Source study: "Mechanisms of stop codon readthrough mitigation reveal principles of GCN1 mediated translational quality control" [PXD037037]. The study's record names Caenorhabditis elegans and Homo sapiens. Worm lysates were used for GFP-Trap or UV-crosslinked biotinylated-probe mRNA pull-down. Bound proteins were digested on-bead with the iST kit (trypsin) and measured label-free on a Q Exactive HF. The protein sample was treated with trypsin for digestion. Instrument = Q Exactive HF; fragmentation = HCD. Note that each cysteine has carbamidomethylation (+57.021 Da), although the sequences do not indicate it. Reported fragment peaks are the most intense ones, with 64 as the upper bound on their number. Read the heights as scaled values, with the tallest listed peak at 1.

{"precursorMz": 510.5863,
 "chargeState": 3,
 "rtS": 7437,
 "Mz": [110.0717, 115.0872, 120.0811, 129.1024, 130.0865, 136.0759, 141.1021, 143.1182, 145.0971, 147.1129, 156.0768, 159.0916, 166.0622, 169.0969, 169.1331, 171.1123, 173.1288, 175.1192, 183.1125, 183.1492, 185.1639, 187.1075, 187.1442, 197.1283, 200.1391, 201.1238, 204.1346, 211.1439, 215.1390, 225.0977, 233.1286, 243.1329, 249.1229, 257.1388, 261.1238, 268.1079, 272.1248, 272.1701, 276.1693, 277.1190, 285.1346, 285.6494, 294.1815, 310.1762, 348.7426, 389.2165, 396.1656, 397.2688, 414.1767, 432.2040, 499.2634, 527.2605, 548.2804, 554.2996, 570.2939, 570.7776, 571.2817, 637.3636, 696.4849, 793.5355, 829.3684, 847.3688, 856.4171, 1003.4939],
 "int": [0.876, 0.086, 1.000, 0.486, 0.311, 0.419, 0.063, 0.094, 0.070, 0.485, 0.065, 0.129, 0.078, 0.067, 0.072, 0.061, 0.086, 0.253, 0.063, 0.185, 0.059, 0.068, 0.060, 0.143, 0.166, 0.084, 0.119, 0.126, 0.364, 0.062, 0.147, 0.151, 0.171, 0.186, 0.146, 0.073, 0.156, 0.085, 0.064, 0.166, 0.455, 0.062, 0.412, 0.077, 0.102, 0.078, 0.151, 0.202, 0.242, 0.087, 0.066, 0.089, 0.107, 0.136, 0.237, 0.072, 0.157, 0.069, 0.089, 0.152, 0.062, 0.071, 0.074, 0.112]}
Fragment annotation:
y1 +K: 147.1129
y2 +F: 294.1815
y4 +P[Oxidation]Y: 570.2939
y4++: 285.6494
y7 +ATN: 856.4171
y8 +F: 1003.4939
y9++ +H: 570.7776
b2 +IE: 243.1329
b4 +FH: 527.2605
y1-H2O: 129.1024
y1-NH3: 130.0865
y2-H2O: 276.1693
a2: 215.1390
a4: 499.2634
EF-CO internal: 249.1229
FH-CO internal: 257.1388
EF internal: 277.1190
FH internal: 285.1346
EFH-H2O internal: 396.1656
EFH internal: 414.1767
FHF internal: 432.2040
imm H: 110.0717
imm F: 120.0811
imm Y: 136.0759
Assignment: IEFHFATNP[Oxidation]YFK (confidence 70%); something else (confidence 30%)